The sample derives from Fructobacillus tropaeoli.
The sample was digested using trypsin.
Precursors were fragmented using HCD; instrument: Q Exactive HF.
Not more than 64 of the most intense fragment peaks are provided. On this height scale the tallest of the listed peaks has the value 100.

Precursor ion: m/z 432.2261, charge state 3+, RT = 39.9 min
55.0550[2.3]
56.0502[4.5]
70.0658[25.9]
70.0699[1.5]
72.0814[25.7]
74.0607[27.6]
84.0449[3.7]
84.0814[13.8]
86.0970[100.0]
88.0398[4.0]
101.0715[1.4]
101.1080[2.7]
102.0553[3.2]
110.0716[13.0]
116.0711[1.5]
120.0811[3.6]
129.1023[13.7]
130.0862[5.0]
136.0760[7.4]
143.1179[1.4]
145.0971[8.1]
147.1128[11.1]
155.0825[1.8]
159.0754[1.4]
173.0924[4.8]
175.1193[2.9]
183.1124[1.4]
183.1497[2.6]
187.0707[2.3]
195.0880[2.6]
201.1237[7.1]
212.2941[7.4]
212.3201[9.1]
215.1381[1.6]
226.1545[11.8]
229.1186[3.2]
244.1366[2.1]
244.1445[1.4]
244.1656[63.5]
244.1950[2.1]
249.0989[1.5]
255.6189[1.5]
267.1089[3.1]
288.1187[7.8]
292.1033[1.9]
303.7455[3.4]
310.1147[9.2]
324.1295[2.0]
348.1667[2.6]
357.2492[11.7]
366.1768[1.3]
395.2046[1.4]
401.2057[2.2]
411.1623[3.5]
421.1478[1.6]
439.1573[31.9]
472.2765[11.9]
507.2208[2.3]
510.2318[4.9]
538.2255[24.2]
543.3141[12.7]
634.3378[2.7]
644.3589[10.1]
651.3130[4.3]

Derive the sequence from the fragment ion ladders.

The 3+ precursor at m/z 432.2261 corresponds to a neutral mass of 1293.656 Da.

From the C-terminus, the y series, with water plus one proton (19.018) as its origin:
y1 147.1128: +128.0950 = K
y2 244.1656: +97.0528 = P
y3 357.2492: +113.0836 = L/I
y4 472.2765: +115.0273 = D
y5 543.3141: +71.0376 = A
y6 644.3589: +101.0448 = T
MH+ minus the last y ion: 650.30 = a gap of unknown composition

b series, read from the N-terminus, starting from a proton (1.007):
b ion 310.1147: +309.1074 = a gap of unknown composition
b ion 439.1573: +129.0426 = E
b ion 538.2255: +99.0682 = V
b ion 651.3130: +113.0875 = L/I

Reading, N- to C-terminus: [309.1074]EVLTADLPK (unresolved stretches are given as masses). I and L are not distinguished.

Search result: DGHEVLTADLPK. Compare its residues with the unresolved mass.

The gap of 309.1074 is DGH, calculated 309.107.
Whole peptide: calculated 1293.656 Da, measured 1293.656.

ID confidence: very high, 99%
What each peak is: {"Imm-P": 70.07, "Imm-V": 72.08, "y1^2": 74.06, "Imm-E-H2O": 84.04, "Imm-K-NH3": 84.08, "Imm-L/I": 86.10, "a1": 88.04, "Imm-K": 101.11, "Imm-E": 102.06, "Imm-H": 110.07, "y1-H2O": 129.10, "y1-NH3": 130.09, "internal TA-CO": 145.10, "y1": 147.11, "internal TA-H2O": 155.08, "internal AD-CO": 159.08, "internal TA": 173.09, "internal AD": 187.07, "internal GH": 195.09, "internal EV-CO": 201.12, "internal LT": 215.14, "y2-H2O": 226.15, "internal EV": 229.12, "y2": 244.17, "internal HE-H2O": 249.10, "internal HE": 267.11, "internal TAD": 288.12, "b3-H2O": 292.10, "b3": 310.11, "internal GHE": 324.13, "internal HEV-H2O": 348.17, "y3": 357.25, "internal HEV": 366.18, "internal LTAD": 401.21, "a4": 411.16, "b4-H2O": 421.15, "b4": 439.16, "y4": 472.28, "a5": 510.23, "b5": 538.23, "y5": 543.31, "y6": 644.36, "b6": 651.31}